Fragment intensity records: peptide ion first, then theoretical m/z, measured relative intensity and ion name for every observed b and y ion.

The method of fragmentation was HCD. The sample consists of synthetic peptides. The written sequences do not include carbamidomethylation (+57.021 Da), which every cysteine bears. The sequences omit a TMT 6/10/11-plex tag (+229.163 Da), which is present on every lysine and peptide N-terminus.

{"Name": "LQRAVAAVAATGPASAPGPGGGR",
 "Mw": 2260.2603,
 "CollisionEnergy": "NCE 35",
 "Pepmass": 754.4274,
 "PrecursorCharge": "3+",
 "ms2": {"175.1190": [40, "y1"], "222.1217": [30, "y5^2+"], "289.1619": [20, "y3"], "299.1588": [100, "y7^2+"], "314.2106": [30, "b3^2+"], "334.6774": [20, "y8^2+"], "343.2543": [20, "b1"], "346.1833": [10, "y4"], "349.7292": [20, "b4^2+"], "399.2634": [30, "b5^2+"], "434.7820": [90, "b6^2+"], "443.2361": [90, "y5"], "462.2383": [90, "y11^2+"], "470.3005": [340, "b7^2+"], "471.3128": [20, "b2"], "490.7491": [20, "y12^2+"], "500.2576": [110, "y6"], "519.8347": [549, "b8^2+"], "541.2729": [10, "y13^2+"], "555.3533": [889, "b9^2+"], "590.8718": [649, "b10^2+"], "597.3104": [999, "y7"], "641.3956": [310, "b11^2+"], "668.3475": [240, "y8"], "669.9064": [340, "b12^2+"], "718.4328": [30, "b13^2+"], "753.9514": [200, "b14^2+"], "755.3795": [380, "y9"], "797.4673": [110, "b15^2+"], "826.4166": [180, "y10"], "832.9859": [50, "b16^2+"], "868.5566": [40, "b6"], "910.0230": [10, "b18^2+"], "923.4694": [549, "y11"], "939.5937": [130, "b7"], "960.0139": [20, "y22^2+"], "980.4908": [569, "y12"], "1038.6621": [120, "b8"], "1044.0815": [20, "b22^2+"], "1081.5385": [330, "y13"], "1109.6992": [140, "b9"], "1152.5756": [150, "y14"], "1180.7363": [150, "b10"], "1223.6127": [160, "y15"], "1281.7841": [110, "b11"], "1322.6812": [30, "y16"], "1338.8055": [170, "b12"], "1393.7183": [20, "y17"], "1464.7554": [10, "y18"], "1664.9645": [20, "b16"]}}

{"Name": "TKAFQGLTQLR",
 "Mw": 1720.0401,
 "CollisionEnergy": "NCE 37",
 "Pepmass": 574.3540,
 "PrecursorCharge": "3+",
 "ms2": {"175.1190": [999, "y1"], "288.2030": [100, "y2"], "344.7415": [280, "b2^2+"], "380.2601": [400, "b3^2+"], "416.2616": [80, "y3"], "453.7943": [460, "b4^2+"], "517.3093": [160, "y4"], "517.8236": [460, "b5^2+"], "546.3343": [819, "b6^2+"], "602.8763": [490, "b7^2+"], "630.3933": [70, "y5"], "653.4002": [330, "b8^2+"], "687.4148": [340, "y6"], "695.9221": [170, "y10^2+"], "717.4294": [200, "b9^2+"], "759.5129": [30, "b3"], "773.9715": [180, "b10^2+"], "815.4734": [170, "y7"], "906.5813": [30, "b4"], "962.5418": [100, "y8"], "1033.5789": [90, "y9"]}}

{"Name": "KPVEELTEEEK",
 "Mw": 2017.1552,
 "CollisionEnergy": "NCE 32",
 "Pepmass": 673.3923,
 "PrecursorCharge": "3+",
 "ms2": {"294.2177": [400, "b1^2+"], "376.2757": [440, "y1"], "392.2783": [150, "b3^2+"], "432.7292": [20, "y5^2+"], "456.7996": [330, "b4^2+"], "505.3183": [420, "y2"], "521.3209": [999, "b5^2+"], "577.8629": [979, "b6^2+"], "587.4281": [310, "b1"], "628.3867": [639, "b7^2+"], "634.3609": [539, "y3"], "692.9080": [509, "b8^2+"], "716.3745": [70, "y10^2+"], "757.4293": [350, "b9^2+"], "763.4035": [420, "y4"], "783.5493": [30, "b3"], "821.9506": [160, "b10^2+"], "864.4512": [480, "y5"], "977.5353": [150, "y6"], "1041.6345": [60, "b5"], "1106.5779": [50, "y7"], "1154.7185": [50, "b6"], "1431.7416": [60, "y10"]}}